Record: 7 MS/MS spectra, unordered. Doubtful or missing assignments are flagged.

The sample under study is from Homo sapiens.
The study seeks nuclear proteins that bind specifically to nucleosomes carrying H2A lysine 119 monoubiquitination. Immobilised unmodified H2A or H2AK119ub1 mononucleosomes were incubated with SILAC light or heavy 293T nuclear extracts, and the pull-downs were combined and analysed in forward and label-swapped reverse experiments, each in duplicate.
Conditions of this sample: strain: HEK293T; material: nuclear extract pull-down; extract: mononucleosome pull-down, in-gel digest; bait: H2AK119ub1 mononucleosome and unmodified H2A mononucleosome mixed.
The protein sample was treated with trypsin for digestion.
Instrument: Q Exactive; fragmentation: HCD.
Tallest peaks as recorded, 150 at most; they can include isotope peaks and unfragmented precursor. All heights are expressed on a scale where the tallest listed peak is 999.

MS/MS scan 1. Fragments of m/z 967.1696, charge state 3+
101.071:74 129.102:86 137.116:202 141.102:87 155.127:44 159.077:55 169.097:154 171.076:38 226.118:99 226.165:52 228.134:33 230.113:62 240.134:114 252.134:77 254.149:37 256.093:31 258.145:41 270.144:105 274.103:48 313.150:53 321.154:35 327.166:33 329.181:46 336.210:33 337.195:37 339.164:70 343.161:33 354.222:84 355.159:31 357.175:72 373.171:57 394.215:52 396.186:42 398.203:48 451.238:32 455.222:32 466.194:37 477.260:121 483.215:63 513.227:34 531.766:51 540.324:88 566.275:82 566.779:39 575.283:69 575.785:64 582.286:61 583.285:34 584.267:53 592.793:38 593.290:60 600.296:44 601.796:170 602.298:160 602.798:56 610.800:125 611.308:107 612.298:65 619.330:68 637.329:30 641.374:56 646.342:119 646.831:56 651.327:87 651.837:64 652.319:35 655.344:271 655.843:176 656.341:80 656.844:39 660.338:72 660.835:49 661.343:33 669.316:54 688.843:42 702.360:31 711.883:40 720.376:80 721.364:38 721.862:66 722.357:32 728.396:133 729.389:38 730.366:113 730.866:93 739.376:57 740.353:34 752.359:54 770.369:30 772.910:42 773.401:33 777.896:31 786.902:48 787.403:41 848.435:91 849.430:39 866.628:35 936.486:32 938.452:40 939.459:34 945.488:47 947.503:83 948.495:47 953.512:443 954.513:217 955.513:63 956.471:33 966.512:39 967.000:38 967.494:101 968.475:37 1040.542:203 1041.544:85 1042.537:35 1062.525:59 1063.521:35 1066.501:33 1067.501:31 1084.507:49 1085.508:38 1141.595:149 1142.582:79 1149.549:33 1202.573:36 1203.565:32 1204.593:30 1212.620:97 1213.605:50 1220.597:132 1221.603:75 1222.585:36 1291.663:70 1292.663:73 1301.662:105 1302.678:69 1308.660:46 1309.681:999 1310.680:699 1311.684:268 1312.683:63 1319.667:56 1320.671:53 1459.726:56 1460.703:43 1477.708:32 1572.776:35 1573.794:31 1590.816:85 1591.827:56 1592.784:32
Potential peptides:
1. K(+8.01)QEGPATQVDSAVGTLPATSPQSTSVQAK(+8.01) (very strong)
Mods: a heavy SILAC label on K1 and a heavy SILAC label on K29
Calculated monoisotopic mass: 2898.4905 Da
Bond coverage: 23 of 28
Organism: Homo sapiens
Matched peaks:
y1: 155.127
y2: 226.165
y3: 354.222
y5: 540.324
y6: 641.374
y7: 728.396
y9: 953.512
y9(2+): 477.260
y10: 1040.542
y11: 1141.595
y12: 1212.620
y13: 1309.681
y13(2+): 655.344
y14(2+): 711.883
b3: 394.215
b4: 451.238
b6: 619.330
b7: 720.376
b8: 848.435
b9: 947.503
b10: 1062.525
b10(2+): 531.766
b11: 1149.549
b11(2+): 575.283
b12: 1220.597
b12(2+): 610.800
b13: 1319.667
b13(2+): 660.338
b14(2+): 688.843
b15: 1477.708
b15(2+): 739.376
b16: 1590.816
y1-18: 137.116
y3-18: 336.210
y3-17: 337.195
y9-17: 936.486
y13-18: 1291.663
y13-17: 1292.663
y13-18(2+): 646.342
y13-17(2+): 646.831
b7-18: 702.360
b11-18(2+): 566.275
b12-18: 1202.573
b12-18(2+): 601.796
b13-18: 1301.662
b13-18(2+): 651.327
b15-18: 1459.726
b15-17: 1460.703
b15-18(2+): 730.366
b16-18(2+): 786.902
int PA-28: 141.102
int SA: 159.077
int PA: 169.097
int PQ: 226.118
int QV: 228.134
int TQ: 230.113
int SAV-18: 240.134
int PAT-18: 252.134
int DSA-18: 256.093
int SAV: 258.145
int PAT: 270.144
int DSA: 274.103
int SPQ: 313.150
int GPAT: 327.166
int TQV: 329.181
int QVD: 343.161
int EGPA: 355.159
int PATS: 357.175
int VDSA: 373.171
int PATQ: 398.203
int PATSPQ: 582.286
int PQSTSV: 600.296
int PATQVD: 612.298
imm Q: 101.071
b11-18(2+) M+1: 566.779
b11(2+) M+1: 575.785
int PATSPQ M+1: 583.285
b12-18(2+) M+1: 602.298
b12-18(2+) M+2: 602.798
y13(2+) M+1: 655.843
y13(2+) M+2: 656.341
y13(2+) M+3: 656.844
b13(2+) M+1: 660.835
b13(2+) M+2: 661.343
b15-18(2+) M+1: 730.866
b16-18(2+) M+1: 787.403
y9 M+1: 954.513
y9 M+2: 955.513
y10 M+1: 1041.544
b10 M+1: 1063.521
b12 M+1: 1221.603
y13 M+1: 1310.680
y13 M+2: 1311.684
y13 M+3: 1312.683
b13 M+1: 1320.671
b16 M+1: 1591.827

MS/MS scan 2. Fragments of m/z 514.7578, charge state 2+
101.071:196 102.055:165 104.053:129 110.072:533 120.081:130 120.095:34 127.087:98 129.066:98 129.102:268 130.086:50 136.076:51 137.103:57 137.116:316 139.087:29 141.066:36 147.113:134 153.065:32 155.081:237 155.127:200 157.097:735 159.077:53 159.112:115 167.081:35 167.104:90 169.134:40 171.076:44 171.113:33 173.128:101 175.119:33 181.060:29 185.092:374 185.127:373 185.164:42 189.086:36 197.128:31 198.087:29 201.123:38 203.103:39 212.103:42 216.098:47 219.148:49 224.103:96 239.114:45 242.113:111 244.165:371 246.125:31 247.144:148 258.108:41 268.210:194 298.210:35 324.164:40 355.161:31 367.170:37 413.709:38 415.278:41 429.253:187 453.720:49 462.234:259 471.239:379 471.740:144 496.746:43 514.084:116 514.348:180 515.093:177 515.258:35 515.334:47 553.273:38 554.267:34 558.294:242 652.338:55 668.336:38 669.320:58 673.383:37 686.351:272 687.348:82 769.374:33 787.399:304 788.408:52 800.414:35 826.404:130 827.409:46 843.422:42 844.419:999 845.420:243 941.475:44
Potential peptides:
1. SPGTQEMLR(+10.01) (very strong)
Mods: a heavy SILAC label on R9
Calculated monoisotopic mass: 1027.4996 Da
Bond coverage: 8 of 8
Organism: Homo sapiens
Matched peaks:
y1: 185.127
y2: 298.210
y3: 429.253
y4: 558.294
y5: 686.351
y6: 787.399
y7: 844.419
y8: 941.475
y8(2+): 471.239
b2: 185.092
b3: 242.113
y5-18: 668.336
y5-17: 669.320
y7-18: 826.404
y7-18(2+): 413.709
y8-18(2+): 462.234
b2-18: 167.081
b3-18: 224.103
a2: 157.097
int PG-28: 127.087
int GT-18: 141.066
int PG: 155.081
int GT: 159.077
int QE: 258.108
imm Q: 101.071
imm E: 102.055
imm M: 104.053
y8(2+) M+1: 471.740
y6 M+1: 788.408
y7-18 M+1: 827.409
y7 M+1: 845.420

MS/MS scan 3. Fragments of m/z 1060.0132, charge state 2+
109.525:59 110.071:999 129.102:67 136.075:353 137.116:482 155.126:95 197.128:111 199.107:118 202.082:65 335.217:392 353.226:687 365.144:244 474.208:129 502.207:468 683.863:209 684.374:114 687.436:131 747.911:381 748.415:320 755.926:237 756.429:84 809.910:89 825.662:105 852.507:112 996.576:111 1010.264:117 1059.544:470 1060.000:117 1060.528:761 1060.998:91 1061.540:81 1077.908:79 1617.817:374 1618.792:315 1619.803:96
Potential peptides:
1. NSYHPEC(+57.02)LGPNYPTK(+8.01)PTK(+8.01) (strong)
Mods: carbamidomethylation on C7, a heavy SILAC label on K15 and a heavy SILAC label on K18
Calculated monoisotopic mass: 2118.0175 Da
Bond coverage: 6 of 17
Organism: Homo sapiens
Matched peaks:
y1: 155.126
y3: 353.226
y6: 687.436
y14: 1617.817
b2: 202.082
b3: 365.144
b4: 502.207
y1-18: 137.116
y3-18: 335.217
a4: 474.208
int PT: 199.107
imm H: 110.071
imm Y: 136.075

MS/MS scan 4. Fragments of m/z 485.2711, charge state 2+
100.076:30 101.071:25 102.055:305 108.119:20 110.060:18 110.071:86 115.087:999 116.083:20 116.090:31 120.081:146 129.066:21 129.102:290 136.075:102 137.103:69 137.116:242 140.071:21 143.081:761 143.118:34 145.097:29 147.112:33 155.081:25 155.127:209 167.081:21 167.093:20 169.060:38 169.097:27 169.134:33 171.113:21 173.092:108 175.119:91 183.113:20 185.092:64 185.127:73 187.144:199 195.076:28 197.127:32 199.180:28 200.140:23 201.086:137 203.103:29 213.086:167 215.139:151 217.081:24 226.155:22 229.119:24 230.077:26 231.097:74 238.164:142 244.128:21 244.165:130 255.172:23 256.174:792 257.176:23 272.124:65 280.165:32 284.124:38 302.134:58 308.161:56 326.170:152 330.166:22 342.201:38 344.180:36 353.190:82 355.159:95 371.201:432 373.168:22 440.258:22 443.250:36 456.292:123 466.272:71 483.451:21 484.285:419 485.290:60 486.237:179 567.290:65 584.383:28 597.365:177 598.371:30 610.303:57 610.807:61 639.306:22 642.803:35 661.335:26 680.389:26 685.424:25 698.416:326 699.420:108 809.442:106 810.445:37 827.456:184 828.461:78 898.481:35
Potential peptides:
1. AAETIIDTK(+8.01) (very strong)
Mods: a heavy SILAC label on K9
Calculated monoisotopic mass: 968.5270 Da
Bond coverage: 6 of 8
Organism: Homo sapiens
Matched peaks:
y1: 155.127
y2: 256.174
y3: 371.201
y5: 597.365
y6: 698.416
y7: 827.456
b2: 143.081
b3: 272.124
b4: 373.168
y1-18: 137.116
y2-18: 238.164
y3-18: 353.190
y4-18: 466.272
y7-18: 809.442
b4-18: 355.159
a2: 115.087
a3: 244.128
int AE-28: 173.092
int TI-28: 187.144
int TI-18: 197.127
int AE: 201.086
int ET-28: 203.103
int ET-18: 213.086
int TI: 215.139
int DT: 217.081
int ID: 229.119
int ET: 231.097
int AET-18: 284.124
int AET: 302.134
int ETI-18: 326.170
int IDT: 330.166
int IID: 342.201
int ETI: 344.180
int TIID: 443.250
imm E: 102.055
a2 M+1: 116.090
y2 M+1: 257.176
y5 M+1: 598.371
y6 M+1: 699.420
y7-18 M+1: 810.445
y7 M+1: 828.461

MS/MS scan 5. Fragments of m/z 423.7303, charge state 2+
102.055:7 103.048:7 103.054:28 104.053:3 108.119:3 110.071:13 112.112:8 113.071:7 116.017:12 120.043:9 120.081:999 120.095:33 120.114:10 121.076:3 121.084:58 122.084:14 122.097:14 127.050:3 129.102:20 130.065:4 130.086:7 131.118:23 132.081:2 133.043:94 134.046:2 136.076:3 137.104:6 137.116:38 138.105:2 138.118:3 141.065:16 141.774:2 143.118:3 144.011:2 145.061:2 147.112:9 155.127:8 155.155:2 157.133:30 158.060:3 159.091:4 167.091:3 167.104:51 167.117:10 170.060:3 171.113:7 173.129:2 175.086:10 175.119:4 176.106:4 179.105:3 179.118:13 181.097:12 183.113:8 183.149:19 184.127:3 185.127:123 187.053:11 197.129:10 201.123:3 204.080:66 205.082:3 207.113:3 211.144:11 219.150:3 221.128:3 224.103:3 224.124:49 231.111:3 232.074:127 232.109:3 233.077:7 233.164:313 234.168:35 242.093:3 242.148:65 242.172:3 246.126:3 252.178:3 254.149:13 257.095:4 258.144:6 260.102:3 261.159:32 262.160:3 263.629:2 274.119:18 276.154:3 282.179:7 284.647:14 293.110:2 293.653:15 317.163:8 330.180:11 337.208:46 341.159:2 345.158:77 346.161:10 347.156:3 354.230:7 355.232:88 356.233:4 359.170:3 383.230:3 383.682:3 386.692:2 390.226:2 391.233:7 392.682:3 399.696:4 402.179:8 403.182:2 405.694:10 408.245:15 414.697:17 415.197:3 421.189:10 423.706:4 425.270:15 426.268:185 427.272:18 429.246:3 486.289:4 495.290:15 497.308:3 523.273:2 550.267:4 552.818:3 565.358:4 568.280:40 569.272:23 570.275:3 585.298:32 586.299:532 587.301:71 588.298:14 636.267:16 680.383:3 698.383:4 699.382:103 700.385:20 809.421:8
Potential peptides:
1. FLC(+57.02)ALGR(+10.01) (very strong)
Mods: carbamidomethylation on C3 and a heavy SILAC label on R7
Calculated monoisotopic mass: 845.4457 Da
Bond coverage: 6 of 6
Organism: Homo sapiens
Matched peaks:
y1: 185.127
y2: 242.148
y3: 355.232
y4: 426.268
y5: 586.299
y5(2+): 293.653
y6: 699.382
b2: 261.159
b3: 421.189
y1-18: 167.117
y5-17: 569.272
a2: 233.164
int LG-28: 143.118
int LG: 171.113
int C(+57.02)A-28: 204.080
int C(+57.02)A: 232.074
int LC(+57.02)-28: 246.126
int LC(+57.02): 274.119
int LC(+57.02)A: 345.158
int C(+57.02)ALG: 402.179
imm F: 120.081
imm C(cam): 133.043
imm C(cam) M+1: 134.046
int C(+57.02)A-28 M+1: 205.082
int C(+57.02)A M+1: 233.077
a2 M+1: 234.168
b2 M+1: 262.160
int LC(+57.02)A M+1: 346.161
y3 M+1: 356.233
int C(+57.02)ALG M+1: 403.182
y4 M+1: 427.272
y5-17 M+1: 570.275
y5 M+1: 587.301
y6 M+1: 700.385

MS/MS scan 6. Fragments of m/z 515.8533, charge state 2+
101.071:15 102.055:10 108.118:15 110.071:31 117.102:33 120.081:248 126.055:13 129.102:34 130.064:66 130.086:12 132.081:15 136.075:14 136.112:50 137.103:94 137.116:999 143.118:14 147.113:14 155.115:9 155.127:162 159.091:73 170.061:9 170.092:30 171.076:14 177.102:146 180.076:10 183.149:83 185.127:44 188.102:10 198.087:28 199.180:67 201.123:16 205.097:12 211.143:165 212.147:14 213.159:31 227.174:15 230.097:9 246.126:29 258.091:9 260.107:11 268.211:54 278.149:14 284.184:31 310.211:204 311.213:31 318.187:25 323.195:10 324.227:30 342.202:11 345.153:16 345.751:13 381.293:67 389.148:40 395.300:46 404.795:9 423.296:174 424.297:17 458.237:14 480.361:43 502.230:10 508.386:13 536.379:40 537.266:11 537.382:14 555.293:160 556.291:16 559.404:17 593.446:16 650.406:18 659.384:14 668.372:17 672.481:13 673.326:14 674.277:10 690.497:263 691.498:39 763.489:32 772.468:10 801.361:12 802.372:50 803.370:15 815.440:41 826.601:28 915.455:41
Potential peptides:
1. K(+8.01)FLR(+10.01)SIIK(+8.01) (very weak)
Matched peaks:
y1: 155.127
y2: 268.211
y3: 381.293
b2: 284.184
b5: 650.406
b6: 763.489
y1-18: 137.116
imm F: 120.081

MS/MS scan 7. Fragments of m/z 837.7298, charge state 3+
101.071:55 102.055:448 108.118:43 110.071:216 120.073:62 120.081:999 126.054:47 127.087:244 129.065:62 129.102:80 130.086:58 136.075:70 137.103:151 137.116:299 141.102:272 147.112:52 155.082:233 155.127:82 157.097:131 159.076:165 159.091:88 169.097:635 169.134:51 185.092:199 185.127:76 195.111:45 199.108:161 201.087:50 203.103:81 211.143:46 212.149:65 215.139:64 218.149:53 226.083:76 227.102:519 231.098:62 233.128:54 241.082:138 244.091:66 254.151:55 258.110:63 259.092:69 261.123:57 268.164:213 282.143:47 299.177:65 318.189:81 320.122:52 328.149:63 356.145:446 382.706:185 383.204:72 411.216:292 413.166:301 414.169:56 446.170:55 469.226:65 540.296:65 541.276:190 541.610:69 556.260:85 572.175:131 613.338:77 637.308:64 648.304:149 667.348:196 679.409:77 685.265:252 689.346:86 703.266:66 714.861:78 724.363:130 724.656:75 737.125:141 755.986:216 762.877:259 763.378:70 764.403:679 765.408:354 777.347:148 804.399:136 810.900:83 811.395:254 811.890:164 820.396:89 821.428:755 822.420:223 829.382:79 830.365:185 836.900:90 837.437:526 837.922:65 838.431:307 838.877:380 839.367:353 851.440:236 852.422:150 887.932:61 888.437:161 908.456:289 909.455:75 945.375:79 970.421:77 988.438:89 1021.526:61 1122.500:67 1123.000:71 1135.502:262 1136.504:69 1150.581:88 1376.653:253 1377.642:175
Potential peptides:
1. APVPSTC(+57.02)SSTFPEELSPPSH(+57.02)QAK (moderate)
Matched peaks:
y1: 147.112
y2: 218.149
y6: 724.363
y7: 821.428
y7(2+): 411.216
y8: 908.456
y9: 1021.526
y10: 1150.581
y20(2+): 1122.500
b2: 169.097
b3: 268.164
b10: 988.438
b11: 1135.502
y1-18: 129.102
y1-17: 130.086
y7-17: 804.399
b10-18: 970.421
a2: 141.102
int SPP: 282.143
int PEE: 356.145
int PSTC(+57.02): 446.170
int PEEL: 469.226
int PEELS: 556.260
imm Q: 101.071
imm E: 102.055
imm H: 110.071
imm F: 120.081
y8 M+1: 909.455
y20(2+) M+1: 1123.000
b11 M+1: 1136.504